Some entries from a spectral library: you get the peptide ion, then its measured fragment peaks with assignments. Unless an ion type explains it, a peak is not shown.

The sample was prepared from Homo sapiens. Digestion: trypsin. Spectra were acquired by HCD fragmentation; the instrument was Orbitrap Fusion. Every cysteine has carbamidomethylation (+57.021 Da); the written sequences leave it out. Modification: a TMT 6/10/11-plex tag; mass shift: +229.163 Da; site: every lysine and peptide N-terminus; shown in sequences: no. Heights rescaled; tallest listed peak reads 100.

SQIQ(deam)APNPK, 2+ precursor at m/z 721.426
#1 212.103[3] int(PN)
#2 230.170[64] intact tag
#3 289.207[4] a1
#4 317.202[18] b1
#5 376.276[12] y1
#6 417.266[7] a2
#7 445.260[46] b2
#8 473.328[100] y2
#9 530.348[16] a3
#10 558.345[27] b3
#11 570.344[4] y3-NH3
#12 587.371[7] y3
#13 659.393[11] a4
#14 667.396[5] y4-NH3
#15 684.424[91] y4
#16 687.387[71] b4
#17 712.420[21] p-H2O^2
#18 712.916[46] p-NH3^2
#19 730.430[10] a5
#20 755.461[44] y5
#21 758.424[94] b5
#22 884.503[31] y6
#23 941.526[10] a7
#24 969.521[54] b7
#25 997.585[15] y7
#26 1125.643[11] y8
Assignment confidence: firm, 99%